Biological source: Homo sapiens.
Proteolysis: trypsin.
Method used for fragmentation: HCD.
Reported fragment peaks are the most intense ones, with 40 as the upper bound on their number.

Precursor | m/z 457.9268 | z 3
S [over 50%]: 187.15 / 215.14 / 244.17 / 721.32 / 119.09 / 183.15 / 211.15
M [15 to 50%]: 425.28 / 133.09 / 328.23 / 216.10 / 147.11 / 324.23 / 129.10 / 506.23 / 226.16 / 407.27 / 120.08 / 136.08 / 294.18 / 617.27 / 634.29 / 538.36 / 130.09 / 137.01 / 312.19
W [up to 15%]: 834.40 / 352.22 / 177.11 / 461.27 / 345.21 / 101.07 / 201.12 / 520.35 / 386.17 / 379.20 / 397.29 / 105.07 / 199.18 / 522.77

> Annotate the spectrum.
y1 = 147.11, y2 = 244.17, y3 = 345.21, y5 = 634.29, y6 = 721.32, y7 = 834.40, y9++ = 522.77, b2 = 215.14, b3 = 328.23, b4 = 425.28, b5 = 538.36, y1-H2O = 129.10, y1-NH3 = 130.09, y2-H2O = 226.16, y5-NH3 = 617.27, b4-H2O = 407.27, b5-H2O = 520.35, a2 = 187.15, a4 = 397.29, IP-CO internal = 183.15, IS internal = 201.12, IP internal = 211.15, IIP internal = 324.23

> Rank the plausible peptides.
#1 TIIPLISQ[+0.9840]C[+57.0215]TPK: 99%

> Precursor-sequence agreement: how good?
Against the calculated m/z of 457.9233, the error is +7.7 ppm.

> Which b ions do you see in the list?
b2, b3, b4 and b5.

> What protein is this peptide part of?
Malate dehydrogenase, mitochondrial (MDH2, P40926), residues 204 to 215.